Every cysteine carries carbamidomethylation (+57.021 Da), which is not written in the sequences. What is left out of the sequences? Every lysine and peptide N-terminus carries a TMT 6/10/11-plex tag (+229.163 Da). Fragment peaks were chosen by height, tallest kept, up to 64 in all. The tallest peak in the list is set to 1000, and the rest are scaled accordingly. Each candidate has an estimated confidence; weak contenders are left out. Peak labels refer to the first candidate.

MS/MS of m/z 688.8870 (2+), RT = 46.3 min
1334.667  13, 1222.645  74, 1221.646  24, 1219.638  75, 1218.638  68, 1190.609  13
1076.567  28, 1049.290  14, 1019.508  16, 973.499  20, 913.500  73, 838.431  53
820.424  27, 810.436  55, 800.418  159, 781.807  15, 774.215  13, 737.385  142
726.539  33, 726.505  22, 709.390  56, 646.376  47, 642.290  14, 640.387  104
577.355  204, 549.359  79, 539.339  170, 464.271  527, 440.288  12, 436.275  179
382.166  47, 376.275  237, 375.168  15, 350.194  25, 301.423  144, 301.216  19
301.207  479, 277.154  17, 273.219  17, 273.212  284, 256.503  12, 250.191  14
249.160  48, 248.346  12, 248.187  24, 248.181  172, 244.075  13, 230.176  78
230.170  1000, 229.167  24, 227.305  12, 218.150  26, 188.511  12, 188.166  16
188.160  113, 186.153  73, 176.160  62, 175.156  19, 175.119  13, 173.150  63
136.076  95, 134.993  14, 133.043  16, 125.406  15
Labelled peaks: 133.043 is imm(C(cam)), 136.076 is imm(Y), 230.170 is cleaved tag, 249.160 is int YI-CO, 273.212 is a1, 277.154 is int YI, 301.207 is b1, 375.168 is int ICT, 376.275 is y1, 436.275 is a2, 464.271 is b2, 539.339 is y2, 549.359 is a3, 577.355 is b3, 640.387 is y3, 709.390 is a4, 737.385 is b4, 800.418 is y4, 810.436 is a5, 820.424 is b5-H2O, 838.431 is b5, 913.500 is y5, 1076.567 is y6
Proposed sequence: AYICTYK
Confidence in the match: 99%
PTMs: only the fixed ones; Molecular formula: C58[13C]8H103N11[15N]2O16S; Monoisotopic mass: 1375.7576 Da; Precursor error: +1.4 ppm; Share of listed intensity explained: 73%; Protein: Cell death-inducing p53-target protein 1 (Cdip1, Q9DB75); Position in protein: 199-205; Organism: Mus musculus; Observed mass: 1375.759 Da; Order not shown by the fragments: none

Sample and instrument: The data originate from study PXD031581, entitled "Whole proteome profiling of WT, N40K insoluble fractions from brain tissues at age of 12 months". Organism of origin: Mus musculus. Sample conditions: run type: fraction series; material: hippocampus; time: 12 months of age; extract: RIPA-insoluble fraction (8 M urea, 2% SDS); tmt mix: wild type and N40K transgenic; fraction: 25. Protein digestion was performed with trypsin. Acquisition details: instrument Q Exactive HF, fragmentation HCD.